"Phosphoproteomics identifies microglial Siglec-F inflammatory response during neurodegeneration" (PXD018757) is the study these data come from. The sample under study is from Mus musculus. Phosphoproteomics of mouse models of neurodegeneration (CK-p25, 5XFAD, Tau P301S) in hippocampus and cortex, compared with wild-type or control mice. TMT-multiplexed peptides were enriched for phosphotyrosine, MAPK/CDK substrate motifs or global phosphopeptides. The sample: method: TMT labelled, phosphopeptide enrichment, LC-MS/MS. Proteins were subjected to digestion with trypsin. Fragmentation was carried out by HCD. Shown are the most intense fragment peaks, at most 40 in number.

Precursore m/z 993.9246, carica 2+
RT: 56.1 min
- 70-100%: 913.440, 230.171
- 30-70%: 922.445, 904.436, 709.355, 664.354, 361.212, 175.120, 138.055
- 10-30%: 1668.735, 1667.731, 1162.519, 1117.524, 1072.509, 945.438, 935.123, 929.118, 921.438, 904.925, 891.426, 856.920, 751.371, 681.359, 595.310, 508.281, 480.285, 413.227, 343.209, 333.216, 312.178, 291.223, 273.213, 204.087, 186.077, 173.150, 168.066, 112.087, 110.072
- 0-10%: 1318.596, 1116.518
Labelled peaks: 175.120 y1, 312.178 y2, 413.227 y3, 361.212 b1, 508.281 b2, 595.310 b3, 709.355 b4, 921.438 b6, 664.354 y6-64, 333.216 a1, 480.285 a2, 681.359 a4, 110.072 H immonium, 112.087 R-17 immonium, 230.171 whole tag
Proposed sequence: (+229.16)-MFSNPDNGS(+79.97)PAM(+15.99)THR 98%
PTMs: a TMT 6/10/11-plex tag on the N-terminus, phosphorylation on S9 and oxidation on M12
Calculated monoisotopic mass: 1985.8328 Da
Precursor mass error: +0.9 ppm
Bonds covered: 8 of 14
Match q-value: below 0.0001